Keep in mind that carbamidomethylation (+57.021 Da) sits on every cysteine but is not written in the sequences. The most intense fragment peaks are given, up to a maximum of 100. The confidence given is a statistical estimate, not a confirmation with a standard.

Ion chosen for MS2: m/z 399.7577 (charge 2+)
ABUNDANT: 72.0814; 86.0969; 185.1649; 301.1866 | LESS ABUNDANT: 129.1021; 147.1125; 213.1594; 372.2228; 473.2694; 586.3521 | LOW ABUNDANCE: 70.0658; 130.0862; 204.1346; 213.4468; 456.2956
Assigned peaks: {"y(1) +K": 147.11, "y(2) +G": 204.13, "y(3) +P": 301.19, "y(4) +A": 372.22, "y(5) +T": 473.27, "y(6) +L": 586.35, "b(2) +VL": 213.16, "y(1)-H2O": 129.10, "y(1)-NH3": 130.09, "a(2)": 185.16, "imm P": 70.07, "imm V": 72.08, "imm L/I": 86.10}
First choice: VLLTAPGK (high)
Mods: none
Elemental formula: C37H67N9O10
Matched intensity: 97%
Cleavages seen: 6 of 7
Order taken from the database: V1-L2

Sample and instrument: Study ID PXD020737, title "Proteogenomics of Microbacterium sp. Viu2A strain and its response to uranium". The sample was prepared from Microbacterium sp. Sample details: strain: Viu2A. Proteins were digested with trypsin. Acquisition was done on Q Exactive HF.